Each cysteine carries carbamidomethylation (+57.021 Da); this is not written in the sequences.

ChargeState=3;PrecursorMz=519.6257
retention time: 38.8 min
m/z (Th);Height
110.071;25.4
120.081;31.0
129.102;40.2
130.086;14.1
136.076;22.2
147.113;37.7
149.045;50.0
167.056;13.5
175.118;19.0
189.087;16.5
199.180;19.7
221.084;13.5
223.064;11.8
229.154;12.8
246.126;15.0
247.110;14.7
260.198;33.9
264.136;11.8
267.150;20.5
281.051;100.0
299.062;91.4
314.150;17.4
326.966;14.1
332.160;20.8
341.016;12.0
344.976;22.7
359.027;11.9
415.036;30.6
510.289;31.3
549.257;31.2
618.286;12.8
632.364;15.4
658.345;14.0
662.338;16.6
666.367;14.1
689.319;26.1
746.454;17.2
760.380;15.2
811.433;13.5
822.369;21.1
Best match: KLNDALDRLEELK
Posterior probability: 90%
Close rivals: none
Elemental formula: C67H117N19O23; Calculated monoisotopic mass: 1555.8570 Da; Share of listed intensity explained: 14%; Cleavages seen: 3 of 12; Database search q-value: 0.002; Species: Bos taurus; Observed mass: 1555.855 Da; Order not fixed by the main ion series: K1-L2, N3-E11
Ion assignments: {"y1-18": 129.102, "y1-17": 130.086, "y1": 147.113, "y2": 260.198, "y11(2+)": 658.345}

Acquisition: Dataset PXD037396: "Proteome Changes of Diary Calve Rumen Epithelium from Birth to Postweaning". Origin (species): Bos taurus. Conditions of this sample: strain: Holstein; material: rumen epithelium. The proteins had been digested by trypsin. Recorded with HCD fragmentation (instrument: Q Exactive HF).